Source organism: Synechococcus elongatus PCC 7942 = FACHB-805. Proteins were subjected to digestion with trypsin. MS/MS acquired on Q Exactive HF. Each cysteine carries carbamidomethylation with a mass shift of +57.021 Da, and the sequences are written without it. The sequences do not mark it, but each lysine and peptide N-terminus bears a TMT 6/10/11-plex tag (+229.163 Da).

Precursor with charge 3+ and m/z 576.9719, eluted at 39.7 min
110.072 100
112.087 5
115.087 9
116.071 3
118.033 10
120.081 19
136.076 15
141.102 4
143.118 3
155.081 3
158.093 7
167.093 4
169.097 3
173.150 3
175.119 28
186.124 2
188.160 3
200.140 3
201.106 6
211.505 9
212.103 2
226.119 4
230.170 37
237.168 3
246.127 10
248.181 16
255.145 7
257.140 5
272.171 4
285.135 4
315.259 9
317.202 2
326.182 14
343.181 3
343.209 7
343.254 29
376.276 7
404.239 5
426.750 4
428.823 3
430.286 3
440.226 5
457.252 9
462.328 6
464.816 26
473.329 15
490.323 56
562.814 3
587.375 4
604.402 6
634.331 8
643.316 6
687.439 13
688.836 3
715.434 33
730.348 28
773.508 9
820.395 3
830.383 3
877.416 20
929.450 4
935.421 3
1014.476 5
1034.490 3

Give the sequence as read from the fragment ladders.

Precursor m/z 576.9719 at 3+ works out to 1727.894 Da neutral mass.

From the C-terminus, the y series, with water plus one proton (19.018) as its origin:
y1 175.119: +156.101 = R
y3 343.209: +168.090 = a gap that fits A + P (order open)
y4 457.252: +114.043 = N
y ion 643.316: +186.064 = a gap that fits W, or A + D, or E + G (order open)
y ion 730.348: +87.032 = S
y ion 877.416: +147.068 = F
y ion 1014.476: +137.060 = H
Spacing between the final y ion and MH+: 714.43 = a gap, left open

Starting from a proton (1.007), the b series reads from the N-terminus:
b1 343.254: +342.247 = L/I with the terminal +229.16
b2 490.323: +147.069 = F
b3 587.375: +97.052 = P
b4 715.434: +128.059 = Q

These singly charged ions give only part of the sequence: LFPQHFS{186.064}N{168.090}R. Any L could be I.

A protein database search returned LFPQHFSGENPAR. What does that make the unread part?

186.064: GE, 186.064 by calculation
168.090: PA, 168.090 by calculation
Calculated mass 1727.895 Da; observed 1727.894 Da.

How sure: 0.98
Peak assignments:
- 110.072: immonium H
- 490.323: b2
- 230.170: tag ion
- 715.434: b4
- 343.254: b1
- 175.119: y1
- 730.348: y7
- 877.416: y8
- 120.081: immonium F
- 326.182: y3-NH3
- 687.439: a4
- 315.259: a1
- 457.252: y4
- 158.093: y1-NH3
- 343.209: y3
- 462.328: a2
- 643.316: y6
- 440.226: y4-NH3
- 112.087: immonium R-NH3
- 1014.476: y9
- 226.119: int. PQ
- 285.135: y5-NH3^2
- 587.375: b3
- 141.102: int. PA-CO
- 426.750: b5^2
- 169.097: int. PA
- 212.103: int. NP